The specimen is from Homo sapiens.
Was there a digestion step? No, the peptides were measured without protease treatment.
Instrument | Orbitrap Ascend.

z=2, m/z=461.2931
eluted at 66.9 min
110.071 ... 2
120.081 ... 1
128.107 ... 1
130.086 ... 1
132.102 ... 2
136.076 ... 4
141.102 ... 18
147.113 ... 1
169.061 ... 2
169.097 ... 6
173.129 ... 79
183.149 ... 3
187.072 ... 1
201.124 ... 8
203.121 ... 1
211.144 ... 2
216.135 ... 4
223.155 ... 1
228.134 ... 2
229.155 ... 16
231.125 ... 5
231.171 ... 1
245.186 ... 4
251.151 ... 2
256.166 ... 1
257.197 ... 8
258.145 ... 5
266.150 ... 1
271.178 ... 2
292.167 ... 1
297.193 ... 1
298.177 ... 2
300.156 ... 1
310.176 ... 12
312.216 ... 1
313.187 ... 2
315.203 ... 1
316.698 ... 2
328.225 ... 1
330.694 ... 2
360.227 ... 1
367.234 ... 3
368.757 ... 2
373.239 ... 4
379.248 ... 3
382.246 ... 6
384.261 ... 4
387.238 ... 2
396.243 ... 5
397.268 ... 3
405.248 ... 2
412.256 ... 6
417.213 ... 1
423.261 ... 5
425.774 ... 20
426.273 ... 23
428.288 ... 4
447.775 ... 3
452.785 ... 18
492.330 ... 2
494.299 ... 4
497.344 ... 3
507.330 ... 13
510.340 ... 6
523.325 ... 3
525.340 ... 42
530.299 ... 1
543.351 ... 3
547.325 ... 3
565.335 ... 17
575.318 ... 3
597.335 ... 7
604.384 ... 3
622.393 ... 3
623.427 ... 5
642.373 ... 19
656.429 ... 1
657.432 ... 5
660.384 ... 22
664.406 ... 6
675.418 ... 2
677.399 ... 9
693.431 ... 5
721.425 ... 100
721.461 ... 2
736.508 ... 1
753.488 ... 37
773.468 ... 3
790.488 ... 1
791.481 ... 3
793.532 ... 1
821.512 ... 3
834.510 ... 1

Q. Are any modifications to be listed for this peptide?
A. No.

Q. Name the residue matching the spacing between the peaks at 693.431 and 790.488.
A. Observed difference: 97.057. Matching residue: proline (P). Residue mass: 97.053.

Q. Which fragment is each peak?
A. 132.102 y1, 229.155 y2, 328.225 y3, 543.351 y5, 656.429 y6, 753.488 y7, 425.774 y8(2+), 169.097 b2, 266.150 b3, 693.431 b7, 790.488 b8, 211.144 y2-H2O, 525.340 y5-H2O, 675.418 b7-H2O, 141.102 a2, 297.193 int(SKV-H2O), 298.177 int(PLS), 315.203 int(SKV), 412.256 int(SKVP), 426.273 int(PLSK), 428.288 int(LSKV), 523.325 int(PPLSK), 622.393 int(PPLSKV)

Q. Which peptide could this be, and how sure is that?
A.
1) APPLSKVPL - near certain, 99%
Another precursor seems to contribute: SLGVAALYK/2 at m/z 461.27, with 147.113 y1, 201.124 b2, 258.145 b3, 310.176 y2, 423.261 y3, 494.299 y4, 565.335 y5, 664.406 y6, 721.425 y7, 834.510 y8